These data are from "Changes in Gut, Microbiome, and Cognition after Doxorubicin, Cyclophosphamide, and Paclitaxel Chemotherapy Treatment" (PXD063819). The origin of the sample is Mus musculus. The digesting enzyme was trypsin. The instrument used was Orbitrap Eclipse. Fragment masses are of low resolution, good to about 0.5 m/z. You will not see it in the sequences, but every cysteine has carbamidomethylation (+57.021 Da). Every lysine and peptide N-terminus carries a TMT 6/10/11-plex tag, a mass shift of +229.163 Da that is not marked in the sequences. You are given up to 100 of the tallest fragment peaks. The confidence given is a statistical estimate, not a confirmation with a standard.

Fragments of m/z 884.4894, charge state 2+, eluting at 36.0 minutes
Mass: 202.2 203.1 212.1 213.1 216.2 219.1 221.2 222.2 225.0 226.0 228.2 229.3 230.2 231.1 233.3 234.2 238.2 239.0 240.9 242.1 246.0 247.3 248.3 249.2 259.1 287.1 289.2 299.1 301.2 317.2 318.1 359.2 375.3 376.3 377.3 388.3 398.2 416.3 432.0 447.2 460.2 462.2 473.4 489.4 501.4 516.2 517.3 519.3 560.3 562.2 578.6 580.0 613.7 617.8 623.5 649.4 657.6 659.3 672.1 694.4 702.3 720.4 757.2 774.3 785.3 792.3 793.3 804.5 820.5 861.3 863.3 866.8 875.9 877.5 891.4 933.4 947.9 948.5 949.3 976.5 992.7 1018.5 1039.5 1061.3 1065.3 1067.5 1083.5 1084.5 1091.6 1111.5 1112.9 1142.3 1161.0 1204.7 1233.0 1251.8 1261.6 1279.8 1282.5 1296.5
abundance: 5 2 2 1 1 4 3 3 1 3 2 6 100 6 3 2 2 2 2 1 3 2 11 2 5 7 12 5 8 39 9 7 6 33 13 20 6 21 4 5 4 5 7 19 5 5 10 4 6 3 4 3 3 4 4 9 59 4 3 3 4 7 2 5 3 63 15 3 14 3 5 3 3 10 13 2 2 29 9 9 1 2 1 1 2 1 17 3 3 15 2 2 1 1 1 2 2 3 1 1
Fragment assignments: 376.3 -> y1, 489.4 -> y2, 560.3 -> y3, 657.6 -> y4, 820.5 -> y5, 877.5 -> y6, 976.5 -> y7, 1091.6 -> y8, 317.2 -> b1, 416.3 -> b2, 517.3 -> b3, 792.3 -> b5, 891.4 -> b6, 948.5 -> b7, 1111.5 -> b8, 1279.8 -> b10, 359.2 -> y1-NH3, 398.2 -> b2-H2O, 659.3 -> b4-H2O, 774.3 -> b5-H2O, 289.2 -> a1, 388.3 -> a2, 649.4 -> a4, 1083.5 -> a8, 793.3 -> b5 isotope
Sequence: SVTCDVGYPALK
Probability: 99%
Mods: only the fixed ones | Molecular formula: C73[13C]8H132N16[15N]2O23S | Mass error: -0.0 ppm | Bonds covered: 11 of 11 | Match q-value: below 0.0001 | Protein: Integrin alpha-2 (Itga2, Q62469)